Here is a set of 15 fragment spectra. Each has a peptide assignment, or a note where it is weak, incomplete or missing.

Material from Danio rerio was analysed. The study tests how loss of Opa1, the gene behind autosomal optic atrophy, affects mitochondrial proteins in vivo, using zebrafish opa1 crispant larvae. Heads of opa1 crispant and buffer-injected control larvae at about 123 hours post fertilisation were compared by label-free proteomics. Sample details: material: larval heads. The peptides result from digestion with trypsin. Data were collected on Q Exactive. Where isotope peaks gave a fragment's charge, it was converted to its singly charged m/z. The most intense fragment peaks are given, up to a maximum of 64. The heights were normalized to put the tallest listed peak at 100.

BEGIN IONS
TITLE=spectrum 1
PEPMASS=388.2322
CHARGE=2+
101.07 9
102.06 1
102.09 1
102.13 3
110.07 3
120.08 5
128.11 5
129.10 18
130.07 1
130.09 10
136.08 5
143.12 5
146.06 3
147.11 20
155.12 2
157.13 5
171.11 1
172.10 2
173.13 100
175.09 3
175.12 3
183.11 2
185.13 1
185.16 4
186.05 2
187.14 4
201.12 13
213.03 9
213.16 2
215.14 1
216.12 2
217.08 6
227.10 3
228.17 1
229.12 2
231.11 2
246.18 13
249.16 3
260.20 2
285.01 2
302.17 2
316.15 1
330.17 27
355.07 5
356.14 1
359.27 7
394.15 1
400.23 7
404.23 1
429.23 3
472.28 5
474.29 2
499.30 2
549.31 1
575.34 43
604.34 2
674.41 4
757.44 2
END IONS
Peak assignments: 129.10 = y1-H2O | 130.09 = y1-NH3 | 147.11 = y1 | 173.13 = a2 | 183.11 = b2-H2O | 185.16 = int LV-CO | 201.12 = b2 | 213.16 = int LV | 217.08 = int TD | 228.17 = y2-H2O | 229.12 = int DL | 246.18 = y2 | 302.17 = b3 | 316.15 = int VTD | 330.17 = int TDL | 359.27 = y3 | 429.23 = int VTDL | 474.29 = y4 | 575.34 = y5 | 674.41 = y6
Putative peptide: TVTDLVK (95%)

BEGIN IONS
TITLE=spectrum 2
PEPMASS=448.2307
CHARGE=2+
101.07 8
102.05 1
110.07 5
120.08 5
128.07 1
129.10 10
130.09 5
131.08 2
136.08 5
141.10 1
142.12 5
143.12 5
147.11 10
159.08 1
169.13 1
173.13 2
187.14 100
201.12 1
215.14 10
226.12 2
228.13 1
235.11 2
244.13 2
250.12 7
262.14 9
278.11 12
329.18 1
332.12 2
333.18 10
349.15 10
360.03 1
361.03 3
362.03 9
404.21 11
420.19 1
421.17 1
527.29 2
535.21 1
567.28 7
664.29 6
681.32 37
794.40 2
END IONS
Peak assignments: 129.10 = y1-H2O | 130.09 = y1-NH3 | 136.08 = imm(Y) | 147.11 = y1 | 187.14 = a2 | 215.14 = b2 | 228.13 = int IN | 235.11 = int YA | 244.13 = y2-H2O | 250.12 = int NY-CO | 262.14 = y2 | 278.11 = int NY | 329.18 = b3 | 333.18 = y3 | 349.15 = int NYA | 404.21 = y4 | 420.19 = int NYAA | 421.17 = int YAAD | 567.28 = y5 | 664.29 = y6-NH3 | 681.32 = y6 | 794.40 = y7
Putative peptide: TINYAADK (99%)

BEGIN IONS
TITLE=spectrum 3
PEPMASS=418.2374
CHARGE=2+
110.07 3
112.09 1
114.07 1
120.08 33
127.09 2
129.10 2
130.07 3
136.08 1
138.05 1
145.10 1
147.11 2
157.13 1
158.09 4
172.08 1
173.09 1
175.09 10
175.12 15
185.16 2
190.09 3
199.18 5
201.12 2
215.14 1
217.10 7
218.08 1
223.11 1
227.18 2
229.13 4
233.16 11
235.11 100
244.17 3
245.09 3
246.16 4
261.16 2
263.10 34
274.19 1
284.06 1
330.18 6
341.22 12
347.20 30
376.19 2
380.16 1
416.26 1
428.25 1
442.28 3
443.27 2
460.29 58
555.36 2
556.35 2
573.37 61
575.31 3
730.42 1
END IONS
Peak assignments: 112.09 = imm(R-NH3) | 120.08 = imm(F) | 145.10 = int TA-CO | 158.09 = y1-NH3 | 173.09 = int TA | 175.12 = y1 | 199.18 = int LL-CO | 215.14 = int LT | 227.18 = int LL | 229.13 = y2-NH3 | 233.16 = int FL-CO | 235.11 = a2 | 245.09 = b2-H2O | 246.16 = y2 | 261.16 = int FL | 263.10 = b2 | 330.18 = y3-NH3 | 347.20 = y3 | 376.19 = b3 | 442.28 = y4-H2O | 443.27 = y4-NH3 | 460.29 = y4 | 555.36 = y5-H2O | 556.35 = y5-NH3 | 573.37 = y5
Putative peptide: DFLLTAR (75%)

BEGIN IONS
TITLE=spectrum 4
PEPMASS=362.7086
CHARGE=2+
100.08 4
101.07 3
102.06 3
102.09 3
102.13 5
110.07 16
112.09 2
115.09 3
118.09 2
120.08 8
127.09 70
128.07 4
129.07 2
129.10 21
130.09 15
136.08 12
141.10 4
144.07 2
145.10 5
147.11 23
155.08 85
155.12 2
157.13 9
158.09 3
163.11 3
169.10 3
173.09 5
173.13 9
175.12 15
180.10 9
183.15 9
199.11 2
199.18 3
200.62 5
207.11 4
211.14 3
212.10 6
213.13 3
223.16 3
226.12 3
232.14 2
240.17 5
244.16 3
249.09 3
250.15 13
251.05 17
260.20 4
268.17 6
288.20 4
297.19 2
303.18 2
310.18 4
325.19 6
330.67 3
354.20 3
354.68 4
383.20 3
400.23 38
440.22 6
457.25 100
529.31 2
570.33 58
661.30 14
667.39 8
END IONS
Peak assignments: 101.07 = int AG-CO | 112.09 = imm(R-NH3) | 127.09 = a2 | 129.07 = int AG | 141.10 = int PA-CO | 155.08 = b2 | 158.09 = y1-NH3 | 169.10 = int PA | 175.12 = y1 | 183.15 = int PL-CO | 200.62 = y4²⁺ | 211.14 = int PL | 226.12 = int GPA | 232.14 = y2 | 240.17 = a3 | 250.15 = b3-H2O | 268.17 = b3 | 297.19 = a4 | 303.18 = y3 | 325.19 = b4 | 354.20 = precursor-NH3²⁺ | 383.20 = y4-NH3 | 400.23 = y4 | 440.22 = y5-NH3 | 457.25 = y5 | 570.33 = y6 | 667.39 = y7
Putative peptide: GPLGPAGR (98%)

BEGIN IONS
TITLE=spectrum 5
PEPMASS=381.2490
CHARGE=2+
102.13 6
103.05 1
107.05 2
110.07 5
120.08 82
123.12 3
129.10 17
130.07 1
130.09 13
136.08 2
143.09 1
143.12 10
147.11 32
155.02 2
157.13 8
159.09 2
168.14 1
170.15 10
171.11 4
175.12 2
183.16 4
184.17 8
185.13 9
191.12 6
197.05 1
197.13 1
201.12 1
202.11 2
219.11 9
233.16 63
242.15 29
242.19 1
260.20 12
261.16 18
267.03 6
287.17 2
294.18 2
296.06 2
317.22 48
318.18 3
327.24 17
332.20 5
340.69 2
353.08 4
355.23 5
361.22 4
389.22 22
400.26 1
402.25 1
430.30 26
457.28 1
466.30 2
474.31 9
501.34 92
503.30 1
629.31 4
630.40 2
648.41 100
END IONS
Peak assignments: 120.08 = imm(F) | 129.10 = y1-H2O | 130.09 = y1-NH3 | 143.12 = int IG-CO | 147.11 = y1 | 157.13 = int AI-CO | 171.11 = int IG | 185.13 = int AI | 191.12 = int FA-CO | 219.11 = int FA | 233.16 = a2 | 242.15 = int AIG | 242.19 = y2-H2O | 260.20 = y2 | 261.16 = b2 | 317.22 = y3 | 332.20 = b3 | 355.23 = int AIGI | 389.22 = int FAIG | 430.30 = y4 | 501.34 = y5 | 648.41 = y6
Putative peptide: IFAIGIK (50%); or IFALGIK (50%)
These differ only by I and L, which have the same mass.

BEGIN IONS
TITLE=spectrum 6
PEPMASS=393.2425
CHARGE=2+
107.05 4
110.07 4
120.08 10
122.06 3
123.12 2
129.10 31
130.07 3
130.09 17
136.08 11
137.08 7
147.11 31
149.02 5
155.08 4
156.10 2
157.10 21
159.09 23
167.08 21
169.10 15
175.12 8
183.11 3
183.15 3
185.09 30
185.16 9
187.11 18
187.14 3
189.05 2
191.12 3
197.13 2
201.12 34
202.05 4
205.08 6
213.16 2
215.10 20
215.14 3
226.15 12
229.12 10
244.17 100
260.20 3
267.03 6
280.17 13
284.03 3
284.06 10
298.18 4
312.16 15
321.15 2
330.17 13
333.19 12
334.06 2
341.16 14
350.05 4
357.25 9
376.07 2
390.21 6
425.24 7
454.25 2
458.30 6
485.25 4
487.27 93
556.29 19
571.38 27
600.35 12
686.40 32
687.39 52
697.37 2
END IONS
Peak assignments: 129.10 = y1-H2O | 130.09 = y1-NH3 | 147.11 = y1 | 187.11 = a2 | 215.10 = b2 | 226.15 = y2-H2O | 244.17 = y2 | 312.16 = int DLT-H2O | 330.17 = int DLT | 357.25 = y3 | 458.30 = y4 | 571.38 = y5 | 686.40 = y6
Putative peptide: VDLTLPK (95%)

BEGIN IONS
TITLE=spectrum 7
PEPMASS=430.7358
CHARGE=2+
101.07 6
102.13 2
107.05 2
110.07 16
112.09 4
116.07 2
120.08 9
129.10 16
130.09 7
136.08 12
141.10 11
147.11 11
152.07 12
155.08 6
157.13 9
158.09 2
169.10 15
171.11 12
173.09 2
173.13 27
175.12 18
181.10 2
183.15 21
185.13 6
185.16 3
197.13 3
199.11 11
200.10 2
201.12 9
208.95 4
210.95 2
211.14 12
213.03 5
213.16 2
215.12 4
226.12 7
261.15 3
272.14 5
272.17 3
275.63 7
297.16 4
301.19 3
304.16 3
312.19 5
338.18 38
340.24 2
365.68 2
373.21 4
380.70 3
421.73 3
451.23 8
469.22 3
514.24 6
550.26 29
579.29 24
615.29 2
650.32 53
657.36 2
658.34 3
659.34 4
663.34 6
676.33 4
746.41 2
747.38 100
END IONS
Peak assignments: 101.07 = imm(Q) | 112.09 = imm(R-NH3) | 120.08 = imm(F) | 141.10 = int PA-CO | 158.09 = y1-NH3 | 169.10 = int PA | 175.12 = y1 | 183.15 = a2 | 200.10 = int AQ | 211.14 = b2 | 297.16 = int PAQ | 304.16 = y2 | 365.68 = y6-NH3²⁺ | 421.73 = precursor-H2O²⁺ | 451.23 = y3 | 579.29 = y4 | 650.32 = y5 | 747.38 = y6
Putative peptide: LPAQFER (95%)

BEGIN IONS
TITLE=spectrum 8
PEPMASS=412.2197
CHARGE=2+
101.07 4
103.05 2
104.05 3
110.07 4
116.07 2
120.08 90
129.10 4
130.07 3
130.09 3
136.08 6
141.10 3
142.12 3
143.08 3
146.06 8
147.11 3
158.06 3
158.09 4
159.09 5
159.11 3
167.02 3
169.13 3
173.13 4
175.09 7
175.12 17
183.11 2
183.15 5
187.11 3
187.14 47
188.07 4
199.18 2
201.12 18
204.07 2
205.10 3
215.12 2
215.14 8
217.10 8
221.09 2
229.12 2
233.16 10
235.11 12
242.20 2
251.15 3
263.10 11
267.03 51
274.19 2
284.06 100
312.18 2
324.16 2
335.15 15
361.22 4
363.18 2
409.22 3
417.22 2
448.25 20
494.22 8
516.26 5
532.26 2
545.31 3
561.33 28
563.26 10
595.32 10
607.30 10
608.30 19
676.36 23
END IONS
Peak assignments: 120.08 = imm(F) | 158.09 = y1-NH3 | 175.12 = y1 | 235.11 = a2 | 263.10 = b2 | 274.19 = y2 | 361.22 = y3 | 448.25 = y4 | 561.33 = y5 | 676.36 = y6
Putative peptide: FDLSSVR (95%)

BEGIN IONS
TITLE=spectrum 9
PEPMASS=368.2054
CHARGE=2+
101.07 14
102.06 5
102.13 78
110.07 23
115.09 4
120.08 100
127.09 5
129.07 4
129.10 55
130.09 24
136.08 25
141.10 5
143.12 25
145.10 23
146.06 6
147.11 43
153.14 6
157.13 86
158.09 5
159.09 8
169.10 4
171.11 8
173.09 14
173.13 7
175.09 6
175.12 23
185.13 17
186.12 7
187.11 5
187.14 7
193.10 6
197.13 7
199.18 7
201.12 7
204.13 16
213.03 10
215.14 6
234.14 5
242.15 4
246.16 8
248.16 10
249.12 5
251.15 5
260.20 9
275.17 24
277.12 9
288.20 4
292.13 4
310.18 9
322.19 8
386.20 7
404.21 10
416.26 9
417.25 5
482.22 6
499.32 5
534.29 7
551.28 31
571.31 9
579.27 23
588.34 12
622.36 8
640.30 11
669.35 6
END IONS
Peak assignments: 102.06 = imm(E) | 120.08 = imm(F) | 129.10 = y1-H2O | 130.09 = y1-NH3 | 147.11 = y1 | 157.13 = a2 | 185.13 = b2 | 186.12 = y2-H2O | 187.11 = y2-NH3 | 204.13 = y2 | 275.17 = y3 | 386.20 = y4-H2O | 404.21 = y4 | 551.28 = y5
Putative peptide: ALFEAGK (80%)

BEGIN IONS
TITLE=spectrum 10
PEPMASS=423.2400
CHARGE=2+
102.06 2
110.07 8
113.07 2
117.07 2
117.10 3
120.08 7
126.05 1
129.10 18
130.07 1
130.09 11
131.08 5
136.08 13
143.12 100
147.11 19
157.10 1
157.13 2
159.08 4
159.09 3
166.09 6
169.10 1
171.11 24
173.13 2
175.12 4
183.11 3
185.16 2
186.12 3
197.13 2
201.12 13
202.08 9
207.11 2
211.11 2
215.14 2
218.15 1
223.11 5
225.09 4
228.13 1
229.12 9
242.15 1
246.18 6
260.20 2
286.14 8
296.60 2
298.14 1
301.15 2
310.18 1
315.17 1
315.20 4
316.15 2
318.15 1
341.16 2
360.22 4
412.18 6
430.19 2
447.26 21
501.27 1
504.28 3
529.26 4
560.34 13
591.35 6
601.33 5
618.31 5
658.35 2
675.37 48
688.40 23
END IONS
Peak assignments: 129.10 = y1-H2O | 130.09 = y1-NH3 | 143.12 = a2 | 147.11 = y1 | 171.11 = b2 | 173.13 = int IS-CO | 183.11 = int IS-H2O | 201.12 = int IS | 202.08 = int SN | 229.12 = int LD | 246.18 = y2 | 286.14 = b3 | 298.14 = int DIS-H2O | 301.15 = int SNV | 315.17 = int ISN | 316.15 = int DIS | 360.22 = y3 | 447.26 = y4 | 560.34 = y5 | 675.37 = y6
Putative peptide: GLDISNVK (90%)

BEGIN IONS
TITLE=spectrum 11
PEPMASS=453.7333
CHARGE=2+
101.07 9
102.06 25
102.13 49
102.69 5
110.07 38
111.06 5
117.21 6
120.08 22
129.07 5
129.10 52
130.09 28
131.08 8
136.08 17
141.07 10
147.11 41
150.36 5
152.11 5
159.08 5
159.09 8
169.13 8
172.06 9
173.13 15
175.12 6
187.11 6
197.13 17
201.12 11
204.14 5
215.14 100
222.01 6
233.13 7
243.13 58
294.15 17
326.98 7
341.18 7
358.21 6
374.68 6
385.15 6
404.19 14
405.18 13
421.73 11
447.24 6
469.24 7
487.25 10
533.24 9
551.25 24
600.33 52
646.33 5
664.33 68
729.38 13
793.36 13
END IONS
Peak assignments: 101.07 = imm(Q) | 102.06 = imm(E) | 129.10 = y1-H2O | 130.09 = y1-NH3 | 147.11 = y1 | 215.14 = a2 | 243.13 = b2 | 294.15 = y2 | 358.21 = y3-CH4SO | 404.19 = y3-H2O | 405.18 = y3-NH3 | 421.73 = precursor-CH4SO²⁺ | 487.25 = y4-CH4SO | 533.24 = y4-H2O | 551.25 = y4 | 600.33 = y5-CH4SO | 664.33 = y5 | 729.38 = y6-CH4SO
Putative peptide: LEIEQM(+15.99)K (90%)

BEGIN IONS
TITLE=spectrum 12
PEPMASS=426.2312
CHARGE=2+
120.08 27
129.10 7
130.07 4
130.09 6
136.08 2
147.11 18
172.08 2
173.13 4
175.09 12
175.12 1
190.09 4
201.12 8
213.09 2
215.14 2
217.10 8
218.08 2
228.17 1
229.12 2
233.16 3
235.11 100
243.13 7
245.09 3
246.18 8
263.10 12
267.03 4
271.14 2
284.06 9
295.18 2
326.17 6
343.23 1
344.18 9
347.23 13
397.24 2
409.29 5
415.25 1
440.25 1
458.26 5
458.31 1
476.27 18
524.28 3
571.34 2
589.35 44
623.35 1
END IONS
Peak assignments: 120.08 = imm(F) | 129.10 = y1-H2O | 130.09 = y1-NH3 | 147.11 = y1 | 173.13 = int TV-CO | 201.12 = int TV | 215.14 = int LE-CO | 228.17 = y2-H2O | 235.11 = a2 | 243.13 = int LE | 245.09 = b2-H2O | 246.18 = y2 | 263.10 = b2 | 295.18 = y5²⁺ | 326.17 = int LET-H2O | 344.18 = int LET | 347.23 = y3 | 458.26 = y4-H2O | 476.27 = y4 | 589.35 = y5
Putative peptide: DFLETVK (85%)

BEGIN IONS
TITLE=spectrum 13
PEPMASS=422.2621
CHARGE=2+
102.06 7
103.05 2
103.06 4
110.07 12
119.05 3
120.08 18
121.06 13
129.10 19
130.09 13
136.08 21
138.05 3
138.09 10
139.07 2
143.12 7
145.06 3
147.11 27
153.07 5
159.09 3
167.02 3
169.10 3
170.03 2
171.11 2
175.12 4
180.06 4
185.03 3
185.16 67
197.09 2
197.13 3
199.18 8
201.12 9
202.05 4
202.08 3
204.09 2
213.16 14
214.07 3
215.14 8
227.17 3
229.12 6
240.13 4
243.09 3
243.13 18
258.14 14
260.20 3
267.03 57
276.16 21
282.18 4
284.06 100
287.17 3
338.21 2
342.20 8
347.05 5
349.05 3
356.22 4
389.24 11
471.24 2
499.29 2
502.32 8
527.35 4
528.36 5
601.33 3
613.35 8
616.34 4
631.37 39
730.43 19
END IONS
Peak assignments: 102.06 = imm(E) | 129.10 = y1-H2O | 130.09 = y1-NH3 | 147.11 = y1 | 185.16 = a2 | 213.16 = b2 | 258.14 = y2-H2O | 276.16 = y2 | 338.21 = int ELI-H2O | 342.20 = b3 | 356.22 = int ELI | 389.24 = y3 | 502.32 = y4 | 613.35 = y5-H2O | 631.37 = y5 | 730.43 = y6
Putative peptide: LVELIEK (95%)

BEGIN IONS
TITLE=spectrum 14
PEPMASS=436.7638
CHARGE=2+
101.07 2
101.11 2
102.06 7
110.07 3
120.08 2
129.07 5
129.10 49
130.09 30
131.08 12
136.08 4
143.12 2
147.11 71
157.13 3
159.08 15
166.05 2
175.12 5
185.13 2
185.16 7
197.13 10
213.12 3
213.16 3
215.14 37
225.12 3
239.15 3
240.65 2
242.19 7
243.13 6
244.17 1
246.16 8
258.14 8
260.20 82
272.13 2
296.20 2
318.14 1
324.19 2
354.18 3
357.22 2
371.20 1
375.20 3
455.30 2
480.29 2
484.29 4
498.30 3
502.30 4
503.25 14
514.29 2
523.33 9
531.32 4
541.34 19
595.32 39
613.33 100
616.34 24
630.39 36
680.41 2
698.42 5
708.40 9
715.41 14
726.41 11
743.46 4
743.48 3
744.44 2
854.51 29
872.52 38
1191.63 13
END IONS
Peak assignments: none
Putative peptide: no reliable match

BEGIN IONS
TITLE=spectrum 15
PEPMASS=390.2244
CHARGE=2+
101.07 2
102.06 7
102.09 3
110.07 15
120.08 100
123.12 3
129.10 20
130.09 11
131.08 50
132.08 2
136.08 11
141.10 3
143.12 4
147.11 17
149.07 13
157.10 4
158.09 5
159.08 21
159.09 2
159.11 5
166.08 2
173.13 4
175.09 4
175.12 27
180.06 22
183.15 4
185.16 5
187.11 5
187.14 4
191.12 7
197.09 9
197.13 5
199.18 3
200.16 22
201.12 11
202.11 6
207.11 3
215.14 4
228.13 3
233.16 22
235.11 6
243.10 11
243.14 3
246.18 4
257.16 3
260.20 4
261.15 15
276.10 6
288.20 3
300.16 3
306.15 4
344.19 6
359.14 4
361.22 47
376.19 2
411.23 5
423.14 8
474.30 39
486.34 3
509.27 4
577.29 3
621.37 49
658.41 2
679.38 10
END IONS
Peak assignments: 120.08 = imm(F) | 131.08 = a2 | 158.09 = y1-NH3 | 159.08 = b2 | 159.11 = int SV-CO | 173.13 = int IS-CO | 175.12 = y1 | 187.11 = int SV | 201.12 = int IS | 257.16 = y2-NH3 | 306.15 = b3 | 344.19 = y3-NH3 | 361.22 = y3 | 474.30 = y4 | 621.37 = y5
Putative peptide: SAFISVR (35%)